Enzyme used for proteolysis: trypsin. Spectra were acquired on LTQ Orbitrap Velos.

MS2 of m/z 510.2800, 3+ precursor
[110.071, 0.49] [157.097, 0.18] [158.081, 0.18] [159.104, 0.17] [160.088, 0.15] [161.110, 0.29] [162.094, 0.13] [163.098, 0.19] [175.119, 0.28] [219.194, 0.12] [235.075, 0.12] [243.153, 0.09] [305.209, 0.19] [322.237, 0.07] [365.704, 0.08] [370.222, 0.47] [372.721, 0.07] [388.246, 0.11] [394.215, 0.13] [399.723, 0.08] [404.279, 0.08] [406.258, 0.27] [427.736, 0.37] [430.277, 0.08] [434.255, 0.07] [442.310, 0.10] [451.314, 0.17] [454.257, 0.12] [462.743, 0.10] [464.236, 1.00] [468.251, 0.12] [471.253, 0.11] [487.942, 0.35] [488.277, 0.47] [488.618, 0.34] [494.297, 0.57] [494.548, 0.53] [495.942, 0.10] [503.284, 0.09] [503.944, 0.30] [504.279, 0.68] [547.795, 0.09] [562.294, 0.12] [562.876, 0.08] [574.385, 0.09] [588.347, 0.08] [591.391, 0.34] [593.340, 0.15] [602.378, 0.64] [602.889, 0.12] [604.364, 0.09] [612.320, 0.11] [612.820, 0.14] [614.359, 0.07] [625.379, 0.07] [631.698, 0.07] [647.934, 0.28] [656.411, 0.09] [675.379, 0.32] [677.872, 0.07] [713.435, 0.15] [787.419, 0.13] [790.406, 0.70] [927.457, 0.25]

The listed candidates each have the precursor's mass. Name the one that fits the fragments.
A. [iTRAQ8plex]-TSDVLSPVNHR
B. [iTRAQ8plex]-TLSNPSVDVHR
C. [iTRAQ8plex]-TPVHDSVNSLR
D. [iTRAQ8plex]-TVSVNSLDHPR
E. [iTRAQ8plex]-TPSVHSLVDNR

Answer: C, [iTRAQ8plex]-TPVHDSVNSLR.

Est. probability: 0.95
Labelled peaks:
110.07  immonium H
175.12  y1
370.22  b4^2
406.26  b1
427.74  b5^2
464.24  y8^2
471.25  b6^2
504.28  prec-18^3
562.29  y10^2
574.39  a3
588.35  y5
602.38  b3
612.32  b9-18^2
612.82  b9-17^2
675.38  y6
677.87  b10^2
790.41  y7
927.46  y8